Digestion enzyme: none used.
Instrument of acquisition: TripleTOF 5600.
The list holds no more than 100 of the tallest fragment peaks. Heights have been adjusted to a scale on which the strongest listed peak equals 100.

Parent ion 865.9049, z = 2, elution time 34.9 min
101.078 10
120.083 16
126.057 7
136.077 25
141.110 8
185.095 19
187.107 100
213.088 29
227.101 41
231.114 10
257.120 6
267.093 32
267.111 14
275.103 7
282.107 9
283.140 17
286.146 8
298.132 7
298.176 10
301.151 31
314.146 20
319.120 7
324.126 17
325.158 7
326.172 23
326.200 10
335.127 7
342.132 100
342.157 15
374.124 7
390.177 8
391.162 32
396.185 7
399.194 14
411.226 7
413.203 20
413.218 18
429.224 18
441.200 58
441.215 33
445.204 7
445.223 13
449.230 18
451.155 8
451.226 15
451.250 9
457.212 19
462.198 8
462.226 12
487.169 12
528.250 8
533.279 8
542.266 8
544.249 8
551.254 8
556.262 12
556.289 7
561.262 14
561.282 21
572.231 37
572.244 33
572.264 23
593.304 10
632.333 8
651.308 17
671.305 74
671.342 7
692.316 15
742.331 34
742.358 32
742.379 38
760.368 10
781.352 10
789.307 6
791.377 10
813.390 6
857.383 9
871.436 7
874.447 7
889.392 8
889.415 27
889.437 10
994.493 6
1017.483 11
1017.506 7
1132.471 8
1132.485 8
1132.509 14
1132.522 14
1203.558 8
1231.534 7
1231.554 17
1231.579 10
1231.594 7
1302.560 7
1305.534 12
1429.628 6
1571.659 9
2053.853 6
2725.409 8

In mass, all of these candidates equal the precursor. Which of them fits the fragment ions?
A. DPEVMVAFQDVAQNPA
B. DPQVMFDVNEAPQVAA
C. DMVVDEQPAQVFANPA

Option A.

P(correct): 99%
Peak assignments: 187.11 -> y2; 301.15 -> y3; 429.22 -> y4; 213.09 -> b2; 342.13 -> b3; 441.20 -> b4; 572.24 -> b5; 671.31 -> b6; 742.33 -> b7; 889.42 -> b8; 1017.48 -> b9; 1132.51 -> b10; 1231.55 -> b11; 1302.56 -> b12; 283.14 -> y3-H2O; 324.13 -> b3-H2O; 871.44 -> b8-H2O; 185.10 -> a2; 314.15 -> a3; 413.20 -> a4; 544.25 -> a5; 857.38 -> precursor-NH3++; 286.15 -> DVA internal; 326.17 -> PEV internal; 391.16 -> FQD internal; 413.22 -> VAQN internal; 449.23 -> MVAF internal; 457.21 -> PEVM internal; 462.20 -> AFQD internal; 556.29 -> PEVMV internal; 120.08 -> immonium F